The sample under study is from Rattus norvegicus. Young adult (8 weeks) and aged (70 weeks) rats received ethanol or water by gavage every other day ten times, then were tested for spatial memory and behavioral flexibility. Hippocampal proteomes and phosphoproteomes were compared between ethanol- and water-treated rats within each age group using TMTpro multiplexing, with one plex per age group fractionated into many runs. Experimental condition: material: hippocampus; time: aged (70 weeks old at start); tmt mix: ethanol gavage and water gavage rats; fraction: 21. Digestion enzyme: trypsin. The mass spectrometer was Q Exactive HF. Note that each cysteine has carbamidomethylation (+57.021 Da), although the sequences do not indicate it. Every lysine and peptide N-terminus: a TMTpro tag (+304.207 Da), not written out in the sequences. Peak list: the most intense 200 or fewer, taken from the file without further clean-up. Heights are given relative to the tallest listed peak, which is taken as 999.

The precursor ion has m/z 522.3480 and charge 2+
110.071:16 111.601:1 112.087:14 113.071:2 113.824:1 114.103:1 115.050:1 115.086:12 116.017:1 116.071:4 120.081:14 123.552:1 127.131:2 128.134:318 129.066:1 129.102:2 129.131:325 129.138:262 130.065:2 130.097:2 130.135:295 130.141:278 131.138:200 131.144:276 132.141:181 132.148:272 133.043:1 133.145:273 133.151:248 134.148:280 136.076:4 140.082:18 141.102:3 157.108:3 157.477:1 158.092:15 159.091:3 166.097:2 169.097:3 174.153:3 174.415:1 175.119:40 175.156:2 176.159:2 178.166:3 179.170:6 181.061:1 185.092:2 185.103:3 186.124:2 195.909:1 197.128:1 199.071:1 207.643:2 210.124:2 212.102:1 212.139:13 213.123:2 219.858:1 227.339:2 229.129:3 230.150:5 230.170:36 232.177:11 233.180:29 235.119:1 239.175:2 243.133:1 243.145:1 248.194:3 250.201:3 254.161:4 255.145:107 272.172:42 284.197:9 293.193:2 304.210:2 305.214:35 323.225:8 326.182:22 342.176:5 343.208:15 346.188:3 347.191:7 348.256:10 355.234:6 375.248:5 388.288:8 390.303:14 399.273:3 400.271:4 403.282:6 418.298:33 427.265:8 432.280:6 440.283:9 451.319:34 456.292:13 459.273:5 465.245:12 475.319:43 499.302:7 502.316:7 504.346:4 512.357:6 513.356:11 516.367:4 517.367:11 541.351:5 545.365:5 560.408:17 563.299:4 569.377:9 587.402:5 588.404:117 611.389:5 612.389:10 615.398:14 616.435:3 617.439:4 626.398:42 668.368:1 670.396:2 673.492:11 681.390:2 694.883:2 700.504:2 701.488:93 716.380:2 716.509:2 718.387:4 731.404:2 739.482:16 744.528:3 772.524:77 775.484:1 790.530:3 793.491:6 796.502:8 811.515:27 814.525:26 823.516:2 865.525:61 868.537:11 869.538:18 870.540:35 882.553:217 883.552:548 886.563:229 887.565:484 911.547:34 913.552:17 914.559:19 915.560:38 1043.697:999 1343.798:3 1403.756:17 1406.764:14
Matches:
1. LGLLAPR (confidence 99%)
PTMs: only the fixed ones | Calculated monoisotopic mass: 1042.6824 Da | Mass error: -0.9 ppm | Matched intensity: 54% | Bond coverage: 6 of 6 | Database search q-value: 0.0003 | Measured neutral mass: 1042.681 Da
Matched peaks: 175.119 y1, 272.172 y2, 343.208 y3, 456.292 y4, 569.377 y5, 626.398 y6, 418.298 b1, 475.319 b2, 588.404 b3, 701.488 b4, 772.524 b5, 157.108 y1-H2O, 158.092 y1-NH3, 254.161 y2-H2O, 255.145 y2-NH3, 326.182 y3-NH3, 390.303 a1, 560.408 a3, 673.492 a4, 744.528 a5, 112.087 immonium R-NH3, 305.214 tag ion, 127.131 reporter, 128.134 reporter, 129.131 reporter, 129.138 reporter, 130.135 reporter, 130.141 reporter, 131.138 reporter, 131.144 reporter, 132.141 reporter, 132.148 reporter, 133.145 reporter, 133.151 reporter, 134.148 reporter